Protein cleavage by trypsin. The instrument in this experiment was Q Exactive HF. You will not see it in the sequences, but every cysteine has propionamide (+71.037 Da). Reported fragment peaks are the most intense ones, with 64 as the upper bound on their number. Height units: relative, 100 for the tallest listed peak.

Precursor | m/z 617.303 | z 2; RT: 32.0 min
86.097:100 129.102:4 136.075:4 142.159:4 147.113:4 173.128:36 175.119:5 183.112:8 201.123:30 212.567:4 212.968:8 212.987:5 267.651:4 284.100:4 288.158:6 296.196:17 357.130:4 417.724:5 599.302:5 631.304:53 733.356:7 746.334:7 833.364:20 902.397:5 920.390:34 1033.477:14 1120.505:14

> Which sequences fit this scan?
ISLSSDPSGGAN[Deamidated]K
Match confidence: 0.95

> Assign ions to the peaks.
86.097 immonium L/I
129.102 y1-18
147.113 y1
173.128 a2
183.112 b2-18
201.123 b2
296.196 b3-18
631.304 y7
746.334 y8
833.364 y9
920.390 y10
1033.477 y11
1120.505 y12

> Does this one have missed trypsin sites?
None.

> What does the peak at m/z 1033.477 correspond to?
The signal at m/z 1033.477 corresponds to y11, namely the last 11 residues (LSSDPSGGANK), charge 1+.

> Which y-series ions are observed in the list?
y1, y7, y8, y9, y10, y11 and y12.